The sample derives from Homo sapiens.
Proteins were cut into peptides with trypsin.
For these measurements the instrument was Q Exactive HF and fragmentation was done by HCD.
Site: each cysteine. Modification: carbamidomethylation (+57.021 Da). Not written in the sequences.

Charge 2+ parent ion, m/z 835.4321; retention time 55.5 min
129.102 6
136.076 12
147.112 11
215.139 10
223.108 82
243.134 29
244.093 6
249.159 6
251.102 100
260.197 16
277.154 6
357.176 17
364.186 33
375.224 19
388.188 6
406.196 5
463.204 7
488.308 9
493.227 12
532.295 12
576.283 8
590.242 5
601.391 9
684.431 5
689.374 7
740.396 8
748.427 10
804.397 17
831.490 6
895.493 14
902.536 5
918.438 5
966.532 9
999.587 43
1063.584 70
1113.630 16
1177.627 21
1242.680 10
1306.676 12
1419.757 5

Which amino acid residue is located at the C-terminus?
Lysine, i.e. K.

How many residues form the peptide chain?
The peptide is 14 residues long.

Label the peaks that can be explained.
147.112 → y1 +K
260.197 → y2 +L
375.224 → y3 +D
488.308 → y4 +L
601.391 → y5 +L
748.427 → y6 +M[Oxidation]
895.493 → y7 +F
966.532 → y8 +A
1063.584 → y9 +P
532.295 → y9^2+
1177.627 → y10 +N
1306.676 → y11 +E
1419.757 → y12 +L
251.102 → b2 +SY
364.186 → b3 +L
493.227 → b4 +E
129.102 → y1-18
684.431 → y6-64
902.536 → y8-64
999.587 → y9-64
1113.630 → y10-64
590.242 → b5-17
223.108 → a2
215.139 → int LE-28
243.134 → int LE
244.093 → int EN
249.159 → int YL-28
277.154 → int YL
357.176 → int LEN
388.188 → int YLE-18
406.196 → int YLE
576.283 → int PAFM[Oxidation]L
136.076 → immonium Y

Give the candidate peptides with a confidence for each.
SYLENPAFM[Oxidation]LLDLK [near certain]

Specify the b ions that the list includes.
b2, b3 and b4.

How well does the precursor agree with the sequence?
Theoretical m/z 835.4289; mass error +3.8 ppm.

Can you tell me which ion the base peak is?
m/z 251.102 represents b2, namely the first 2 residues (SY), charge 1+.

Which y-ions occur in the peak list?
y1, y2, y3, y4, y5, y6, y7, y8, y9, y10, y11 and y12.